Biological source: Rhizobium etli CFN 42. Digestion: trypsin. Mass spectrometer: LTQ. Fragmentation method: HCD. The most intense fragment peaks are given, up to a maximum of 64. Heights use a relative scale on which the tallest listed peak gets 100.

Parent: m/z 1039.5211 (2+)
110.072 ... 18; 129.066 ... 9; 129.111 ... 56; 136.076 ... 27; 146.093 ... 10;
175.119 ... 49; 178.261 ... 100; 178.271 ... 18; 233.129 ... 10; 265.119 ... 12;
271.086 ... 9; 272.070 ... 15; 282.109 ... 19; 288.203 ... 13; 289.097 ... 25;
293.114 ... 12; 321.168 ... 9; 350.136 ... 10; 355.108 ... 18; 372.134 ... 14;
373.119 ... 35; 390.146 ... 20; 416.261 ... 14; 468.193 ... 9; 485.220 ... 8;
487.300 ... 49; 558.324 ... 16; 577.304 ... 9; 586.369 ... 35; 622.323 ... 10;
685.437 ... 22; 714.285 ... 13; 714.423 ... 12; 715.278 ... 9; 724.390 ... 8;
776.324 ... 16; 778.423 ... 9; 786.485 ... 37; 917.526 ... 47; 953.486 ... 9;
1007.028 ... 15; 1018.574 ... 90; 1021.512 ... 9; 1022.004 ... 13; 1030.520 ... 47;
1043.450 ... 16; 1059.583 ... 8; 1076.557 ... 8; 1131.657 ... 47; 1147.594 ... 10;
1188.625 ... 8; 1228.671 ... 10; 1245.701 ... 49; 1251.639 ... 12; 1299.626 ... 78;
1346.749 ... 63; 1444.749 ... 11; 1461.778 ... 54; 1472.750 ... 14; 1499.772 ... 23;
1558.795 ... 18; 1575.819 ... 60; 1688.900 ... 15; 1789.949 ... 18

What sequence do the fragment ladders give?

The precursor at m/z 1039.5211, charge 2+, has a neutral mass of 2077.028 Da.

Here is the y series, read from the C-terminus and starting from water plus a proton (19.018):
y1 175.119: +156.101 = R
y2 288.203: +113.084 = L/I
y3 416.261: +128.058 = Q
y4 487.300: +71.039 = A
y5 586.369: +99.069 = V
y6 685.437: +99.068 = V
y7 786.485: +101.048 = T
y8 917.526: +131.041 = M
y9 1018.574: +101.048 = T
y10 1131.657: +113.083 = L/I
y11 1245.701: +114.044 = N
y12 1346.749: +101.048 = T
y13 1461.778: +115.029 = D
y14 1575.819: +114.041 = N
y15 1688.900: +113.081 = L/I
y16 1789.949: +101.049 = T
From the end of the y ladder to the whole peptide (MH+): 288.09 = possibly C(+57.02) + Q (order not shown)

b ladder, read from the N-terminal end, beginning with a proton (1.007):
b2 289.097: +288.090 = possibly C(+57.02) + Q (order not shown)
b3 390.146: +101.049 = T

What the steps support is [gap 288.090]TLNDTNLTMTVVAQLR; they leave the rest open. L is written for L/I.

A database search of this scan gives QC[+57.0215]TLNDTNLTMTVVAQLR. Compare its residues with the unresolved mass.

QC[+57.0215] accounts for the 288.090 gap (calc. 288.089).
Whole peptide: calculated 2077.030 Da, measured 2077.028.

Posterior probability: 99%
Peak labels: 175.119 = y(1)+, 271.086 = b(2)-H2O+, 272.070 = b(2)-NH3+, 288.203 = y(2)+, 289.097 = b(2)+, 372.134 = b(3)-H2O+, 373.119 = b(3)-NH3+, 390.146 = b(3)+, 416.261 = y(3)+, 485.220 = b(4)-H2O+, 487.300 = y(4)+, 586.369 = y(5)+, 685.437 = y(6)+, 714.285 = b(6)-H2O+, 715.278 = b(6)-NH3+, 786.485 = y(7)+, 917.526 = y(8)+, 1018.574 = y(9)+, 1030.520 = precursor-H2O++, 1043.450 = b(9)-NH3+, 1131.657 = y(10)+, 1228.671 = y(11)-NH3+, 1245.701 = y(11)+, 1346.749 = y(12)+, 1444.749 = y(13)-NH3+, 1461.778 = y(13)+, 1558.795 = y(14)-NH3+, 1575.819 = y(14)+, 1688.900 = y(15)+, 1789.949 = y(16)+